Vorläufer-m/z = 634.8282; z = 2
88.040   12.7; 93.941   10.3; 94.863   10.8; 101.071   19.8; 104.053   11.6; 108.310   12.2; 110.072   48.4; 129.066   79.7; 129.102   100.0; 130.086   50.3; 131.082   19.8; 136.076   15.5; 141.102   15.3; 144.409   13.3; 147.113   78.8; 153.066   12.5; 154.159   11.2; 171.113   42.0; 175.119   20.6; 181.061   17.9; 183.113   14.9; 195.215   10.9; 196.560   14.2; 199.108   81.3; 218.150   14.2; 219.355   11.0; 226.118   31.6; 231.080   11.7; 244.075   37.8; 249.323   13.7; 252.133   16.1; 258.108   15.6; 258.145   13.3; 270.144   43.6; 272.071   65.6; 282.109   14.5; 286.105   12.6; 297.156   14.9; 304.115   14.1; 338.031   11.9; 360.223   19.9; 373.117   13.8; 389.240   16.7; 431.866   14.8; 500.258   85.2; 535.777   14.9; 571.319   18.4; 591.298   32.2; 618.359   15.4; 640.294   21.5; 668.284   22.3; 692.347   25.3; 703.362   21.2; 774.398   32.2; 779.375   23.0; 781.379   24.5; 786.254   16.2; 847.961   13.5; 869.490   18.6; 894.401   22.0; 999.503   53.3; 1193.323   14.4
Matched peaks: y1 at 147.113, y2 at 218.150, y4 at 360.223, y7 at 703.362, y8 at 774.398, y10 at 999.503, y10++ at 500.258, y11++ at 535.777, b2 at 199.108, b3 at 270.144, y1-H2O at 129.102, y1-NH3 at 130.086, b3-H2O at 252.133, a2 at 171.113, internal DAA at 258.108, internal APQ at 297.156, internal PQALDD at 640.294, imm D at 88.040, imm Q at 101.071
Top hit: TPAPQALDDAAAK [0.99]
Calculated mass: 1267.6408 Da
Precursor mass error: +0.8 ppm
Bonds covered: 7 of 12
Protein: Si:ch211-107o10.3 (si:ch211-107o10.3, A0A671WFZ3)
Position in protein: 304-316
Order not shown by the fragments: T1-P2, P4-Q5, L7-D9

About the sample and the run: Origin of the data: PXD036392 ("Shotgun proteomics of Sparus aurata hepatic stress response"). Sample from Sparus aurata. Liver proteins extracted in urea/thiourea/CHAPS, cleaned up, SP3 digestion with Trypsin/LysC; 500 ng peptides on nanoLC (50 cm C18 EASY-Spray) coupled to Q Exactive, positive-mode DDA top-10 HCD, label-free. Sample details: material: liver; trial: overcrowding; time: 54 days. The digesting enzyme was trypsin. The peptides were measured on Q Exactive.